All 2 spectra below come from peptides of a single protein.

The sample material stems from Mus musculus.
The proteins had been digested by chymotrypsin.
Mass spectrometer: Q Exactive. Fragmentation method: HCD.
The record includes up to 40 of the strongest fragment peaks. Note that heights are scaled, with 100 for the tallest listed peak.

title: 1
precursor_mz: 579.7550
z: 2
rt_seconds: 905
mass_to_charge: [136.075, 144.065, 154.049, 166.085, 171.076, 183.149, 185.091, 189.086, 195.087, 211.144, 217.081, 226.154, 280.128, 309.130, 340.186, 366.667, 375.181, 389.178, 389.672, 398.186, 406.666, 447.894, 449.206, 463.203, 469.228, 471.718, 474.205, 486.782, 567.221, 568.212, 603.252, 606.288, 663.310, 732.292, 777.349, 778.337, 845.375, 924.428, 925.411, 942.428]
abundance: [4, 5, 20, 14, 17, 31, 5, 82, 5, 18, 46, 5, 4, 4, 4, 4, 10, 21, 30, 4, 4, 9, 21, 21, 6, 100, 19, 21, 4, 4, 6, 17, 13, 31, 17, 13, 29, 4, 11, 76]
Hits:
#1 SEPLEEHGNF [99%]
Explained peaks: y1 166.085 | y2 280.128 | y4 474.205 | y5 603.252 | y6 732.292 | y7 845.375 | y8 942.428 | y8²⁺ 471.718 | b2 217.081 | y8-NH3²⁺ 463.203 | a2 189.086 | int PL-CO 183.149 | int HG 195.087 | int PL 211.144 | int HGN 309.130 | int EPL 340.186 | int EPLE 469.228 | int PLEEH 606.288 | int PLEEHG 663.310

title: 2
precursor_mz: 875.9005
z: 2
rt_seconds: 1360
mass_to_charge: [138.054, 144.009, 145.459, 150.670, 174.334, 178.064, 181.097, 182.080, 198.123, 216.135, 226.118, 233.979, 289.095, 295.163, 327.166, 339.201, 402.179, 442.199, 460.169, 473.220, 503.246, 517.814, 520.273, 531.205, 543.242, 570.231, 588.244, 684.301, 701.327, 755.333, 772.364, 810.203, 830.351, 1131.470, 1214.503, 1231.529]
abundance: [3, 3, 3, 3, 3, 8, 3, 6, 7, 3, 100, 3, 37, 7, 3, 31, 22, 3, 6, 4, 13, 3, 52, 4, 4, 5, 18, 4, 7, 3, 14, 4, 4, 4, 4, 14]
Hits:
#1 C(+57.02)QIADLANEDTPQLY [99%]
Explained peaks: y1 182.080 | y2 295.163 | y4 520.273 | b2 289.095 | b3 402.179 | b4 473.220 | b5 588.244 | b6 701.327 | b7 772.364 | b11 1231.529 | y4-NH3 503.246 | b5-H2O 570.231 | b6-NH3 684.301 | b7-NH3 755.333 | b11-NH3 1214.503 | int PQ-CO 198.123 | int PQ 226.118 | int TPQ 327.166 | int PQL 339.201 | int NEDT 460.169

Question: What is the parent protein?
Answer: Splicing factor 3B subunit 3 (Sf3b3, Q921M3).

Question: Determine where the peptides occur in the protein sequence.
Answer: SEPLEEHGNF (225-234), CQIADLANEDTPQLY (410-424).

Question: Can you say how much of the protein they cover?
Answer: They cover 25 of 1217 residues (2%).